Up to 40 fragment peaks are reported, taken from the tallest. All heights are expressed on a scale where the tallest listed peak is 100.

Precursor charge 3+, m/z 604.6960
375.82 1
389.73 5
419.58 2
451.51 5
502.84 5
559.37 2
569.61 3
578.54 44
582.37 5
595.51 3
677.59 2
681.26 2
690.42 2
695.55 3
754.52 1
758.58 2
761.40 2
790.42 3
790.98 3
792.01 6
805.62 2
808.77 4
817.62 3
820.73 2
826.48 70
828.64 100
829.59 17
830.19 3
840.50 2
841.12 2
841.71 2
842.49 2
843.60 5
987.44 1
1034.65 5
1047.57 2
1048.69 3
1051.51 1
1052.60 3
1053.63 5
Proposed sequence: [TMTpro]-SVMRPELIMK[TMTpro] (good, 90%)
Modifications: a TMTpro tag on the N-terminus and a TMTpro tag on K10 | Precursor mass error: +0.2 ppm | Share of listed intensity explained: 9% | Protein: V-type proton ATPase 16 kDa proteolipid subunit c (Atp6v0c, P63082) | Position in protein: 45-54 | Neutral mass: 1811.066 Da | Peptide ends: one end was not made by the enzyme | Residues the ladder does not order: S1-R4, P5-E6
Fragment ions:
451.51	y1
582.37	y2
695.55	y3
808.77	y4
1034.65	y6
502.84	b6 2+
559.37	b7 2+

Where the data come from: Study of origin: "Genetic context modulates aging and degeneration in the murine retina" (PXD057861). Source species: Mus musculus. Sample details: material: retina; mixed conditions: nine mouse strains at 4, 12 and 18 months, both sexes, plus pooled carrier channel. Protein cleavage by trypsin. Spectra were acquired by CID fragmentation; the instrument was Orbitrap Eclipse. Fragment m/z values are accurate only to about 0.5.